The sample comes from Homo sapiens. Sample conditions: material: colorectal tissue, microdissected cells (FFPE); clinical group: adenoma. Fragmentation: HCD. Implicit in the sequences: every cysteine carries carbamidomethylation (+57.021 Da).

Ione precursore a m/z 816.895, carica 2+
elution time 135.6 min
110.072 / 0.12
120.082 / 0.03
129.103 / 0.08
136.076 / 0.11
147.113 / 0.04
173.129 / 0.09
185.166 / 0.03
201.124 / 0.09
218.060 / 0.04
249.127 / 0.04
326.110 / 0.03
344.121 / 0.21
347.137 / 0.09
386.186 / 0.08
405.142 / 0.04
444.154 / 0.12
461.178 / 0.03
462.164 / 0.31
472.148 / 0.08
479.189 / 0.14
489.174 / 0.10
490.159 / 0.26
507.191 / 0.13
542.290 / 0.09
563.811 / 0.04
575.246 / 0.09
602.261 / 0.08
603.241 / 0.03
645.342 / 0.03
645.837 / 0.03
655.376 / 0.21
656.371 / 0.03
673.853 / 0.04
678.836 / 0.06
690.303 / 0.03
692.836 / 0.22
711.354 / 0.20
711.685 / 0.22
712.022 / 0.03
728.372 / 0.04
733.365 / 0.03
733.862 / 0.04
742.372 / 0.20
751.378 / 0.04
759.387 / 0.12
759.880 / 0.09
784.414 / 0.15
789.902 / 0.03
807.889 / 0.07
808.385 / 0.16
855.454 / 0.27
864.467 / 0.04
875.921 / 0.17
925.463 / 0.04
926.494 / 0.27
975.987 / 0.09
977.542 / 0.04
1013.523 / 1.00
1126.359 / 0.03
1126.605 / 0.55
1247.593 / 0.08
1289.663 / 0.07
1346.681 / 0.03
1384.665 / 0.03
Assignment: DGNGYISAAELRHVM
Conf.: 0.99
Modified residues: none
Calculated monoisotopic mass: 1631.7726 Da
Stretches of unproven order: G2-N3
Peak labels: imm(H) at 110.072 | imm(Y) at 136.076 | IS-CO internal at 173.129 | IS internal at 201.124 | y2 at 249.127 | b4-H2O at 326.110 | b4 at 344.121 | y3 at 386.186 | a5 at 479.189 | b5-H2O at 489.174 | b5-NH3 at 490.159 | b5 at 507.191 | y4 at 542.290 | y10(2+) at 563.811 | b6-H2O at 602.261 | b6-NH3 at 603.241 | y11(2+) at 645.342 | y5 at 655.376 | y12(2+) at 673.853 | b13(2+) at 692.836 | b14-H2O(2+) at 733.365 | b14-NH3(2+) at 733.862 | b14(2+) at 742.372 | y14(2+) at 759.387 | y6 at 784.414 | precursor-H2O(2+) at 807.889 | precursor-NH3(2+) at 808.385 | y7 at 855.454 | y8 at 926.494 | y9 at 1013.523 | y10 at 1126.605 | b12 at 1247.593 | y11 at 1289.663 | y12 at 1346.681 | b13 at 1384.665